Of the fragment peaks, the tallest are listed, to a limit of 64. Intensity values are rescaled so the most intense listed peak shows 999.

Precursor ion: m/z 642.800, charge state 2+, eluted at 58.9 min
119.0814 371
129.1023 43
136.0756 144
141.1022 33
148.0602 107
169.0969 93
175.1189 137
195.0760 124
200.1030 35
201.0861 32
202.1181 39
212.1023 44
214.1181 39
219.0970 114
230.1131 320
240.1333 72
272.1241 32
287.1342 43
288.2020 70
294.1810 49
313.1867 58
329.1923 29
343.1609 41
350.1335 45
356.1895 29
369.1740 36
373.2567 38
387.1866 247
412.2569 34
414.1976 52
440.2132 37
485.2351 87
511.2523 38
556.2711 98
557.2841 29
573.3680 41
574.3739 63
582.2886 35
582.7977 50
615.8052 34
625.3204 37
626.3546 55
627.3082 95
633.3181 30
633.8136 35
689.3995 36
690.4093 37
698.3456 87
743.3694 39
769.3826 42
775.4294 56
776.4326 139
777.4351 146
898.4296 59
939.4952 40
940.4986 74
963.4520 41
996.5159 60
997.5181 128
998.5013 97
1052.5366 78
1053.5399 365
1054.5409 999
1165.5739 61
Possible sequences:
1. AAAEAAAAAAEPAAE | 90%
PTMs: none
Explained intensity: 21%
Backbone bonds with an ion: 11 of 14
Neutral mass: 1283.585 Da
Explained peaks: 148.06 y1; 219.10 y2; 387.19 y4; 214.12 b3; 343.16 b4; 414.20 b5; 485.24 b6; 556.27 b7; 627.31 b8; 698.35 b9; 769.38 b10; 898.43 b11; 201.09 y2-H2O; 272.12 y3-H2O; 369.17 y4-H2O; 240.13 int(PAA)
Probably mixed in: TQGGYSDSIVVR/2 at m/z 641.33, with 175.12 y1; 230.11 b2; 287.13 b3; 373.26 y3; 573.37 y5; 775.43 y7; 1052.54 y10

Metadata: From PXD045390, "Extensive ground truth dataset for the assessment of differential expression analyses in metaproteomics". Proteolysis was carried out with trypsin. Spectra were recorded on Orbitrap Exploris 480 using HCD fragmentation.